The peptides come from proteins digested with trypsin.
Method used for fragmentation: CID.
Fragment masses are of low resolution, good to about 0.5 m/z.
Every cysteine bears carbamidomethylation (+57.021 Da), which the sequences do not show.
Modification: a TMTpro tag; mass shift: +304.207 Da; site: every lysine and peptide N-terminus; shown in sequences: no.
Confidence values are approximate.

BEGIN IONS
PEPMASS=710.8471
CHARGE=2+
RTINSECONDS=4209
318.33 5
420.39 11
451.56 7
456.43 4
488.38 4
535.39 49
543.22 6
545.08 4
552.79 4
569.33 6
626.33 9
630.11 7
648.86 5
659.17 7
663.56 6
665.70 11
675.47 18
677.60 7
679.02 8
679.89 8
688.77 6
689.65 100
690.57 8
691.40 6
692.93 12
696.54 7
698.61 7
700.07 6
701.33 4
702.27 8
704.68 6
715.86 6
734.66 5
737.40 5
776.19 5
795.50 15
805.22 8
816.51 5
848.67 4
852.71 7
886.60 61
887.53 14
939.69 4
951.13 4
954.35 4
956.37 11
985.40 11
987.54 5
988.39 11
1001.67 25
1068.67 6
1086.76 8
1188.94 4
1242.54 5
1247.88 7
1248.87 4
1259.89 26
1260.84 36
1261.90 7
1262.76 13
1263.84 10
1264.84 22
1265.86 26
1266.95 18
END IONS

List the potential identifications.
DDFLGSFCR
Confidence in the match: 0.98

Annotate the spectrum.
{"318.33": "y2-NH3", "420.39": "b1", "535.39": "b2", "569.33": "y4", "626.33": "y5", "795.50": "b4", "852.71": "b5", "886.60": "y7", "887.53": "y7 iso1", "939.69": "b6", "1001.67": "y8", "1068.67": "b7-H2O", "1086.76": "b7"}

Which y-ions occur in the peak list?
y4, y5, y7 and y8.

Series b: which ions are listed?
b1, b2, b4, b5, b6 and b7.